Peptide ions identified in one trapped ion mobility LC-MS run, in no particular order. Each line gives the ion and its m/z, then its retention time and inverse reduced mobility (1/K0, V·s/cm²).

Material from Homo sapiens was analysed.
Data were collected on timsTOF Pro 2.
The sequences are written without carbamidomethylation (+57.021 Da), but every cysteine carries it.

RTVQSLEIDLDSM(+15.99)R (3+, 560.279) RT 31.1 min; 1/K0 = 0.833
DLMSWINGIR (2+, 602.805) RT 51.8 min; 1/K0 = 0.880
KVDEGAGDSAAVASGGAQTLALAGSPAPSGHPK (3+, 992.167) RT 30.2 min; 1/K0 = 1.164
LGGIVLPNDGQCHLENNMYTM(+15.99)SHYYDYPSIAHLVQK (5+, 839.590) RT 43.8 min; 1/K0 = 1.020
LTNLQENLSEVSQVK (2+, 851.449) RT 37.0 min; 1/K0 = 1.079
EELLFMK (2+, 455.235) RT 37.8 min; 1/K0 = 0.806
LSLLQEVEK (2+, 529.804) RT 37.2 min; 1/K0 = 0.864
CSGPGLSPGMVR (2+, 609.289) RT 25.5 min; 1/K0 = 0.888
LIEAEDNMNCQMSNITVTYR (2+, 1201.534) RT 39.7 min; 1/K0 = 1.249
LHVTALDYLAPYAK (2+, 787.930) RT 42.4 min; 1/K0 = 1.062
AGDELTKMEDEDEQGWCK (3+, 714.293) RT 32.4 min; 1/K0 = 0.854
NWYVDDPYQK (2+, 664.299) RT 33.2 min; 1/K0 = 0.930
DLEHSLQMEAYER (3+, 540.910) RT 35.4 min; 1/K0 = 0.811
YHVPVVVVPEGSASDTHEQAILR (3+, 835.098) RT 37.1 min; 1/K0 = 1.059
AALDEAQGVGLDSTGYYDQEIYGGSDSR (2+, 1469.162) RT 42.2 min; 1/K0 = 1.378
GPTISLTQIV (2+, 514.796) RT 48.4 min; 1/K0 = 0.846
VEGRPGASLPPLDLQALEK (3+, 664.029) RT 41.9 min; 1/K0 = 0.857
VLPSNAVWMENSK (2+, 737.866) RT 34.7 min; 1/K0 = 0.993